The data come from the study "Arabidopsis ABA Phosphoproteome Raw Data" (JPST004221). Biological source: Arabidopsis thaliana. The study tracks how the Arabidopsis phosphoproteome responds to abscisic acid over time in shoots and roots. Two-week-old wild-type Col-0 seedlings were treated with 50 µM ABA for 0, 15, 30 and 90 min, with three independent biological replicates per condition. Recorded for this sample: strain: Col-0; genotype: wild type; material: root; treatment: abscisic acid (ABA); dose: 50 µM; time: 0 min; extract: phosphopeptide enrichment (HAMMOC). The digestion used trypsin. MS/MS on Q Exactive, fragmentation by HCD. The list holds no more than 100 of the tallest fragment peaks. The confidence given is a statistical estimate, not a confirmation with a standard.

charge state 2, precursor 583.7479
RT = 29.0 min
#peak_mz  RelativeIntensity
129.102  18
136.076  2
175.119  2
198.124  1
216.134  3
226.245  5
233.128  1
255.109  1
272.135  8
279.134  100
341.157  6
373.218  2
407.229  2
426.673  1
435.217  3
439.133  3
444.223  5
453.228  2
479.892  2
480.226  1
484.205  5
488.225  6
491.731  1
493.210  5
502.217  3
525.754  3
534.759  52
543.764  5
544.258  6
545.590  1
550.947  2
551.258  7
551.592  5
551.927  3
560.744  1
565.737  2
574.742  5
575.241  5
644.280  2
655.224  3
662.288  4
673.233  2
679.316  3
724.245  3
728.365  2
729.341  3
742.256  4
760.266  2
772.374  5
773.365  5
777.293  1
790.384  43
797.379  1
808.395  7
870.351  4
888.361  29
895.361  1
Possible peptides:
1) RDS[+79.9663]FSSKPY (very high)
PTMs: phosphorylation on S3; Theoretical neutral mass: 1165.4805 Da; Mass error: +0.6 ppm; Matched intensity: 74%; Bond coverage: 6 of 8; Measured neutral mass: 1165.481 Da; Termini: one end was not made by the enzyme; Residues the ladder does not order: R1-D2, F4-S5
Explained peaks: 279.134 y2, 407.229 y3, 728.365 y6, 895.361 y7, 272.135 b2, 439.133 b3, 673.233 b5, 760.266 b6, 888.361 b7, 493.210 b8(2+), 797.379 y7-H3PO4, 255.109 b2-NH3, 341.157 b3-H3PO4, 488.225 b4-H3PO4, 655.224 b5-H2O, 662.288 b6-H3PO4, 742.256 b6-H2O, 790.384 b7-H3PO4, 870.351 b7-H2O, 444.223 b8-H3PO4(2+), 484.205 b8-H2O(2+), 534.759 precursor-H3PO4(2+), 574.742 precursor-H2O(2+), 198.124 int(SK-H2O), 216.134 int(SK), 136.076 imm(Y), 575.241 precursor-H2O(2+) isotope